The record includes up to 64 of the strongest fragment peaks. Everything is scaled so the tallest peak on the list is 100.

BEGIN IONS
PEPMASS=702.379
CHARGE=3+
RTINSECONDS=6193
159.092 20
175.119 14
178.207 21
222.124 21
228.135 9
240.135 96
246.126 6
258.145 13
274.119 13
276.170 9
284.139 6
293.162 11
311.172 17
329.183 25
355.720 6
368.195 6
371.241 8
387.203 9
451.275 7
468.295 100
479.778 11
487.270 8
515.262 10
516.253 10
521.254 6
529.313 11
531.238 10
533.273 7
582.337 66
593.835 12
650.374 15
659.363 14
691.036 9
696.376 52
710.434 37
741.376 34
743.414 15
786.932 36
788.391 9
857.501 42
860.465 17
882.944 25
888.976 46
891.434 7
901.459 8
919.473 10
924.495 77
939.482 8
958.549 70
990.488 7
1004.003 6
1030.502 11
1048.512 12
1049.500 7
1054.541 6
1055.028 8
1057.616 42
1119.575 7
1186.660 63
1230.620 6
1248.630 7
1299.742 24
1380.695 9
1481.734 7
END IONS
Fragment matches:
y1 +R 175.12
y3 +PV 371.24
y4 +P 468.30
y5 +N 582.34
y6 +K 710.43
y6^2 355.72
y7 +F 857.50
y8 +T 958.55
y8^2 479.78
y9 +V 1057.62
y9^2 529.31
y10 +E 1186.66
y10^2 593.84
y11 +I 1299.74
y11^2 650.37
y12^2 +W 743.41
y13^2 +S 786.93
y14^2 +F 860.47
y15^2 +G 888.98
y16^2 +A 924.50
y17^3 +K 659.36
b2 +EK 258.15
b3 +A 329.18
b5 +GF 533.27
b8 +SWI 919.47
b9 +E 1048.51
b11 +VT 1248.63
b2-H2O 240.14
b3-H2O 311.17
b4-H2O 368.20
b5-H2O 515.26
b8-H2O 901.46
b9-H2O 1030.50
b11-H2O 1230.62
p-H2O^3 696.38
internal SW-CO 246.13
internal SW 274.12
internal FK 276.17
internal SWI 387.20
internal FKNP 487.27
imm(W) 159.09
Hits:
1. EKAGFSWIEVTFKNPPVR 99%
Modified residues: none; Formula: C99H149N25O26; Theoretical neutral mass: 2104.1106 Da; Share of listed intensity explained: 81%; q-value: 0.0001; Measured neutral mass: 2104.115 Da; Order not fixed by the main ion series: P16-V17

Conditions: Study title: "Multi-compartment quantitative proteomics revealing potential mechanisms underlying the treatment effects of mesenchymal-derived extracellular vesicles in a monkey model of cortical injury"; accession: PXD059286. The specimen is from Macaca mulatta. Sample details: material: depleted plasma; health: cortical injury of primary motor cortex; time: 14 days after injury (before second infusion). Digested with trypsin. The mass spectrometer used was Orbitrap Fusion Lumos, with HCD as the fragmentation method.